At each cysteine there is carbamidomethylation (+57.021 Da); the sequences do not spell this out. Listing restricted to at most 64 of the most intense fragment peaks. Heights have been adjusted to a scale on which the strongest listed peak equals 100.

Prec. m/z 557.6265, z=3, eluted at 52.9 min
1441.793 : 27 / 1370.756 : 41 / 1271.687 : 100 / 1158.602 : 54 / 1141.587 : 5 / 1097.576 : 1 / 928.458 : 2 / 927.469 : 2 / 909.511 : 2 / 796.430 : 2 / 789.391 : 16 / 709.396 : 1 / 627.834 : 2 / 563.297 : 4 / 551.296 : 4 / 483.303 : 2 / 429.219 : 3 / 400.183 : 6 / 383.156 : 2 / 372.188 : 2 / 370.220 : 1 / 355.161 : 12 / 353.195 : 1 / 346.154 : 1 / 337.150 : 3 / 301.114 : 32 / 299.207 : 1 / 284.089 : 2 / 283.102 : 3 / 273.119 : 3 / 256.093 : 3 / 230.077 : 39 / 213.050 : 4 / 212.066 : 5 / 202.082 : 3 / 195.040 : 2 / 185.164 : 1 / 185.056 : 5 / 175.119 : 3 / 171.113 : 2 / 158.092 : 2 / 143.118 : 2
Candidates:
#1 DNAVLGGVRPESLMGR 0.99
Elemental formula: C69H119N23O23S
Monoisotopic mass: 1669.8570 Da
Share of listed intensity explained: 90%
Cleavages seen: 8 of 15
Source protein: Uncharacterized protein (SMACR_06020, A0A8S8ZFK3)
Neutral mass: 1669.858 Da
Assignments:
ion	m/z
y1	175.119
y5	563.297
y7	789.391
y10^2+	551.296
y11	1158.602
y12	1271.687
y13	1370.756
y14	1441.793
b2	230.077
b3	301.114
b4	400.183
y1-NH3	158.092
y3-NH3	346.154
y8-NH3	928.458
y11-NH3	1141.587
y12-NH3^2+	627.834
b2-H2O	212.066
b2-NH3	213.050
b3-H2O	283.102
b3-NH3	284.089
b4-NH3	383.156
a2	202.082
a3	273.119
a4	372.188
AV-CO internal	143.118
AV internal	171.113
GGVR internal	370.220

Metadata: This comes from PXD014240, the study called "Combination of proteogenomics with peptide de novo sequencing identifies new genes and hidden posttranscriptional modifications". The sample comes from Sordaria macrospora. The sample was digested using trypsin.